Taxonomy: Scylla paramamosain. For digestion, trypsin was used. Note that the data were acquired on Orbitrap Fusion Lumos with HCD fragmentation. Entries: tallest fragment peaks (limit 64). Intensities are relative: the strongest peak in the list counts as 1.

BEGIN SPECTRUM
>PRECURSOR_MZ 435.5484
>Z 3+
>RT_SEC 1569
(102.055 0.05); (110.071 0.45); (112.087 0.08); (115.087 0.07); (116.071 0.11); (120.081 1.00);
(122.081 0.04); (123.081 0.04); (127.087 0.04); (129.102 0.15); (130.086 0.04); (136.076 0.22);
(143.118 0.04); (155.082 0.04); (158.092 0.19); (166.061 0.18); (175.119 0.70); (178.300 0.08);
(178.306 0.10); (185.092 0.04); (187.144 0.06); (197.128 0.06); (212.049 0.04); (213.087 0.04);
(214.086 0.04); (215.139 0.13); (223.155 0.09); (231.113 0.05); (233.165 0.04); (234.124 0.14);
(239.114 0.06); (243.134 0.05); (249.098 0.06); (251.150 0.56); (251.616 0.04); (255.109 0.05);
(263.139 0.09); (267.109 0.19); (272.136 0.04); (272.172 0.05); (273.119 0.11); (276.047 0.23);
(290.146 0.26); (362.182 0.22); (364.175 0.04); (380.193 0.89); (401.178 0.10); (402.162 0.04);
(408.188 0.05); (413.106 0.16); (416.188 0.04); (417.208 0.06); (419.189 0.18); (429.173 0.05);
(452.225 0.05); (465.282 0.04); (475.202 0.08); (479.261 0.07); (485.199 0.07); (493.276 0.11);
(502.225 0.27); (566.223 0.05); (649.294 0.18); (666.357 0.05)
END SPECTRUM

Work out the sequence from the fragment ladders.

Precursor m/z 435.5484, charge 3+, neutral mass 1303.623 Da.

y-ion ladder, read starting at the C-terminus, from H2O plus a proton (19.018):
y1 175.119: +156.101 = R
y2 290.146: +115.027 = D
y3 419.189: +129.043 = E
y4 566.223: +147.034 = M(+15.99)
Delta (MH+ - last y): 738.41 = a gap that this step does not resolve

Beginning at a proton (1.007), read the b ions from the N-terminus:
b2 251.150: +250.143 = a gap, perhaps H + L/I
b3 380.193: +129.043 = E
b4 493.276: +113.083 = L/I

The complement of y 566.223 lies 246.14 from b 493.276: a gap, perhaps F + V

Together the steps give [250.143 Da]EL[246.14 Da]M(ox)EDR, with each open stretch written as its mass. Mass does not tell L from I, so L stands for either.

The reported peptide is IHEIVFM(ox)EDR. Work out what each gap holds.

IH weighs 250.143, for the gap of 250.143.
VF weighs 246.137, for the gap of 246.14.
Its calculated mass is 1303.623 Da, and the precursor gives 1303.623.

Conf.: secure
Peak identities:
| m/z | ion |
|---|---|
| 120.081 | imm F |
| 380.193 | b3 |
| 175.119 | y1 |
| 251.150 | b2 |
| 110.071 | imm H |
| 502.225 | y4-CH4SO |
| 290.146 | y2 |
| 362.182 | b3-H2O |
| 267.109 | internal-HE |
| 158.092 | y1-NH3 |
| 649.294 | y5-CH4SO |
| 419.189 | y3 |
| 215.139 | internal-EI-CO |
| 493.276 | b4 |
| 273.119 | y2-NH3 |
| 401.178 | y3-H2O |
| 223.155 | a2 |
| 112.087 | imm R-NH3 |
| 479.261 | internal-HEIV |
| 249.098 | internal-HE-H2O |
| 239.114 | internal-HE-CO |
| 566.223 | y4 |
| 243.134 | internal-EI |
| 102.055 | imm E |
| 272.136 | y2-H2O |
| 402.162 | y3-NH3 |
| 465.282 | a4 |